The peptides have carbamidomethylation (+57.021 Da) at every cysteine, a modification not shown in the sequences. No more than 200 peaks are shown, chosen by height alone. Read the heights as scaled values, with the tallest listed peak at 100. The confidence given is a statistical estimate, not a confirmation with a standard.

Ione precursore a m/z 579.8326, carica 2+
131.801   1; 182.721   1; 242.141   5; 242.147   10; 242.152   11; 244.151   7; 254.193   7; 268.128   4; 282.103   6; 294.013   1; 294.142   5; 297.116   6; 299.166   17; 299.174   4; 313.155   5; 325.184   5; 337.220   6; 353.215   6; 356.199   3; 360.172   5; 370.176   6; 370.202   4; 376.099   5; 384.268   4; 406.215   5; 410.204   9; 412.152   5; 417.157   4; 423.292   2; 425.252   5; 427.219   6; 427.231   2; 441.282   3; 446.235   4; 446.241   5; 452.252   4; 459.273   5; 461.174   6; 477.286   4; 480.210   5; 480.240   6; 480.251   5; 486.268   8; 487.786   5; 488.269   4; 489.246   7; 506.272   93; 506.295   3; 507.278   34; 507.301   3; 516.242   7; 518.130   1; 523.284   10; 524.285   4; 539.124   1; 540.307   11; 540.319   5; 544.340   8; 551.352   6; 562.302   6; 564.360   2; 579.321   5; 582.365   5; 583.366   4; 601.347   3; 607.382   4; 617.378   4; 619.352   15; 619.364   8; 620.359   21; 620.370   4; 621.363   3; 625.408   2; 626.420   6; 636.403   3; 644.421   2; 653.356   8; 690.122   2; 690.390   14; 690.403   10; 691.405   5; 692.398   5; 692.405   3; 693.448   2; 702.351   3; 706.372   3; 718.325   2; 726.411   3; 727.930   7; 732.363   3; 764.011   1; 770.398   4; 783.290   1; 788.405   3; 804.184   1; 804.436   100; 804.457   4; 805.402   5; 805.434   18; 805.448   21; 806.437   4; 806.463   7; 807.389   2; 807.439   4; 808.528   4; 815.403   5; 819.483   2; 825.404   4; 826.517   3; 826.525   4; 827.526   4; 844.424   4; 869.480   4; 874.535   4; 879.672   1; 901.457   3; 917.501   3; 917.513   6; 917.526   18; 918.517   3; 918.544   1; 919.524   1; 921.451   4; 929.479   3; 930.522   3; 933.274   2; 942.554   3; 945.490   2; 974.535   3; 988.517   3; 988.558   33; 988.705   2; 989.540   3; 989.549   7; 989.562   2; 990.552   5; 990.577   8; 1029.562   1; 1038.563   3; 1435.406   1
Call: GIAINAIPFSR
P(correct): 99%
Formula: C53H87N15O14 | Error: -4.4 ppm | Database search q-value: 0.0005 | From protein: L-rhamnose 1-dehydrogenase (NADP(+)) (NEF87_002425, A0ABY6HRK1) | Residues: 215-225 | Species: Candidatus Lokiarchaeum | Precursor neutral mass: 1157.651 Da
Peak identities: 242.152 b(3), 299.174 internal AIN, 337.220 b(4)-H2O, 452.252 b(5)-NH3, 486.268 y(9)-NH3++, 488.269 y(4)-H2O, 489.246 y(4)-NH3, 506.272 y(4), 507.278 y(4) isotope, 523.284 b(6)-NH3, 524.285 b(6)-NH3 isotope, 540.319 b(6), 601.347 y(5)-H2O, 619.352 y(5), 690.390 y(6), 804.436 y(7), 805.434 y(7) isotope, 806.437 y(7) 2nd isotope, 807.439 y(7) 3rd isotope, 917.526 y(8), 988.558 y(9)

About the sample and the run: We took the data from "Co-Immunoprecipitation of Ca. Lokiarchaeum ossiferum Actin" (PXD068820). Sample origin: Candidatus Lokiarchaeum ossiferum. Experimental condition: material: formaldehyde-crosslinked cell lysate; treatment: anti-Lokiactin antibody pull-down; extract: immunoprecipitation, on-bead digest. Cleaved with trypsin. Acquisition was done on timsTOF HT.